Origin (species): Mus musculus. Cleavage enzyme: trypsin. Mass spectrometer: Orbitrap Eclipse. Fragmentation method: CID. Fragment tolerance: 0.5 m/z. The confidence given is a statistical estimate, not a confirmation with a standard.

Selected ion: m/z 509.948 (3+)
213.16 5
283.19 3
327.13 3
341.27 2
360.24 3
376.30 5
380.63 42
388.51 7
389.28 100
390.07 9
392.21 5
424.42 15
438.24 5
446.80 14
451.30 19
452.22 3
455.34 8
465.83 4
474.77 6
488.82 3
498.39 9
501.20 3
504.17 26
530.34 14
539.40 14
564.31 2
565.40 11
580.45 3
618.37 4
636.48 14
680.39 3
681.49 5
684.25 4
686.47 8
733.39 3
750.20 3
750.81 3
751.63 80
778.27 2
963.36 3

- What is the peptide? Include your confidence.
  #1 [TMTpro]-SPFDPDNK[TMTpro], 0.99

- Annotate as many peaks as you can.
  y2(2+)	283.19
b4(2+)	376.30
y4-H2O(2+) or y4-NH3(2+)	380.63
y4(2+)	389.28
b1	392.21
y5(2+)	446.80
y1	451.30
y1+i	452.22
prec-H2O(3+)	504.17
b7-H2O(2+)	530.34
b7(2+)	539.40
y2	565.40
b3-H2O	618.37
b3	636.48
y3	680.39
b4-H2O	733.39
b4	751.63
b6	963.36